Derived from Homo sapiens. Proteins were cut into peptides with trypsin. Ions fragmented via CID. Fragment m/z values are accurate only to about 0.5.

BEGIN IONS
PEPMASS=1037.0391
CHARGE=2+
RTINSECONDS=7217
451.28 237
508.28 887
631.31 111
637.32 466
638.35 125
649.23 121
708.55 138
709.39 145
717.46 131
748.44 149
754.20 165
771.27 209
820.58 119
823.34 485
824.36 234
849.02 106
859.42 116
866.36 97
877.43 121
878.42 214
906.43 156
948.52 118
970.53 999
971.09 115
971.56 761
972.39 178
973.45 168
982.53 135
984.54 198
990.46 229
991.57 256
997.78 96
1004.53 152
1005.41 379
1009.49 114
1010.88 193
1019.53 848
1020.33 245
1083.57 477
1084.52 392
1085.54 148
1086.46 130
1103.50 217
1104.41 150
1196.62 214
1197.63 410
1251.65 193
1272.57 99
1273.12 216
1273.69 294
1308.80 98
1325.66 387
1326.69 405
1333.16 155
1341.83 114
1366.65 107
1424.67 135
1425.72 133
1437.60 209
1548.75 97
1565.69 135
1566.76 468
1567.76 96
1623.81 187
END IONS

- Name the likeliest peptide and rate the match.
  VGEVTYVELLM[Oxidation]DAEGK[TMTpro]
How sure: 0.99

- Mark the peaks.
  970.53 = y6 | 508.28 = y2 | 823.34 = y5 | 1083.57 = y7 | 637.32 = y3 | 1326.69 = y9 M+1 | 1084.52 = y7 M+1 | 1325.66 = y9 | 451.28 = y1 | 824.36 = y5 M+1 | 990.46 = b9 | 1103.50 = b10 | 1196.62 = y8 | 1104.41 = b10 M+1 | 748.44 = b7 | 1424.67 = y10 | 1565.69 = b14 | 1425.72 = y10 M+1 | 638.35 = y3 M+1 | 877.43 = b8 | 649.23 = b6 | 859.42 = b8-H2O | 631.31 = b6-H2O

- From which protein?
  Heterogeneous nuclear ribonucleoprotein M (HNRNPM, P52272), residues 95 to 110.

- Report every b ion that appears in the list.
  b6, b7, b8, b9, b10 and b14.